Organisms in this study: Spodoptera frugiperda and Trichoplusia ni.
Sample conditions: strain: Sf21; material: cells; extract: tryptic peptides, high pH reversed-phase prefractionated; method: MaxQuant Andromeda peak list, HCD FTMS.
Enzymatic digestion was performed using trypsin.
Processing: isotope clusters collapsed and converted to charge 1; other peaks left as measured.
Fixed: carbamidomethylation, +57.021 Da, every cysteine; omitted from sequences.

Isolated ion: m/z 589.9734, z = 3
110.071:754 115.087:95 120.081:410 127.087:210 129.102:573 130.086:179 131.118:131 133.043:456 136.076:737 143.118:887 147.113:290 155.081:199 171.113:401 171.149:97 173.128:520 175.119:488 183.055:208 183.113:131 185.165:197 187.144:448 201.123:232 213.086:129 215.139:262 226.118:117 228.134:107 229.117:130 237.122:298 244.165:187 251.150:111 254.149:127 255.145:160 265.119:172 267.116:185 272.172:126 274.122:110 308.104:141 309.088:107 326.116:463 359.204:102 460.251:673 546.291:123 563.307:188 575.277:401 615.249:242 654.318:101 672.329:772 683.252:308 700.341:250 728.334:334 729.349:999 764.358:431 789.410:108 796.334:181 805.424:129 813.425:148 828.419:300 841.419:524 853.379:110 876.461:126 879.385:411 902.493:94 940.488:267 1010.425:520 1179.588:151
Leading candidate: YAADHGIIVVGPDTSPR [0.99]
Modifications: none
Error: +1.8 ppm
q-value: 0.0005
Residues whose order the peaks leave open: Y1-G6
Marked peaks:
175.12 y1
272.17 y2
359.20 y3
460.25 y4
575.28 y5
672.33 y6
729.35 y7
828.42 y8
615.25 b6
728.33 b7
841.42 b8
940.49 b9
255.15 y2-17
654.32 y6-18
700.34 a7
813.43 a8
254.15 internal VGP
110.07 imm H
136.08 imm Y